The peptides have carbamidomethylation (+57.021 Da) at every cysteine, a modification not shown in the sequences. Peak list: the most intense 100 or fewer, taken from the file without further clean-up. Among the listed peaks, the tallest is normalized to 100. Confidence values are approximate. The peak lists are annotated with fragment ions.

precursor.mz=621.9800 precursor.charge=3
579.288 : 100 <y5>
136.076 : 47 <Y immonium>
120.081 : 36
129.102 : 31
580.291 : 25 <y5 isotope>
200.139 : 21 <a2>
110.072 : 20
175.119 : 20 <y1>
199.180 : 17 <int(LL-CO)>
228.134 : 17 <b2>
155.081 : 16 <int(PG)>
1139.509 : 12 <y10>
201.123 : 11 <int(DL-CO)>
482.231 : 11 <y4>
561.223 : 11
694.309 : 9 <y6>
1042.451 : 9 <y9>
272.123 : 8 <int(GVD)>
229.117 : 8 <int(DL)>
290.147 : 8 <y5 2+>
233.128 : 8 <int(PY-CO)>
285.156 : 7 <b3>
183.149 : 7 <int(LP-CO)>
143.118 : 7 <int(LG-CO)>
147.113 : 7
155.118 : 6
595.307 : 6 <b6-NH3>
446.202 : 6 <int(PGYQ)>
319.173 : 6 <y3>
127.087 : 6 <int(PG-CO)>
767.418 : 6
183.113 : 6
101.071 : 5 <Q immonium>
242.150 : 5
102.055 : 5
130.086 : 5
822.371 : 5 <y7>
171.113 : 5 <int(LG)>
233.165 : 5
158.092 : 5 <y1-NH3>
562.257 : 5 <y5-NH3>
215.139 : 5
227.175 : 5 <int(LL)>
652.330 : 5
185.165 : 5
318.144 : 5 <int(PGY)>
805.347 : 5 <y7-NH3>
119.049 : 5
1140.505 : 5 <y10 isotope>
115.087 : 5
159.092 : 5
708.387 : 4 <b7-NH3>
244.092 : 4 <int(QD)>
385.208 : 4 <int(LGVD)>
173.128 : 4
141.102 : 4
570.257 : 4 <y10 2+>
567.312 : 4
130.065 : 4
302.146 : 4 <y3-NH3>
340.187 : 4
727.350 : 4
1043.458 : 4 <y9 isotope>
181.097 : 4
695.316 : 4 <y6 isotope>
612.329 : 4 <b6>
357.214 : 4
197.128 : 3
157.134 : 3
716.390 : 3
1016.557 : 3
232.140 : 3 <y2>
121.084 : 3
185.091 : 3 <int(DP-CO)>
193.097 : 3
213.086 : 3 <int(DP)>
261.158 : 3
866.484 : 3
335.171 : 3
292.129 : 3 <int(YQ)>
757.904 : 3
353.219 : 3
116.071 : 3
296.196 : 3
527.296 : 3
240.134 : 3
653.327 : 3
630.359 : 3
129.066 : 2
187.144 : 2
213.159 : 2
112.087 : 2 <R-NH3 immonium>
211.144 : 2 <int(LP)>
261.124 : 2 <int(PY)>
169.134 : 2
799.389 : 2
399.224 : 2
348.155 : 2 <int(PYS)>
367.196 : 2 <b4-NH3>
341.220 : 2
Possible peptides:
1) NLGVDLLPGYQDPYSGR (prob. 0.99)
Modifications: none
Formula: C83H126N22O27
Share of listed intensity explained: 64%
From protein: Inactive glycosyltransferase 25 family member 3 (CERCAM, Q5T4B2)
Location: 366-382
Organism: Homo sapiens
Measured neutral mass: 1862.918 Da

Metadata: Organism of origin: Homo sapiens. The sample: material: primary fibroblasts; treatment: untreated control; extract: cytoplasmic fraction; method: LC-MS/MS data-dependent, Q Exactive, label-free. Proteolysis: trypsin. Fragmentation | HCD.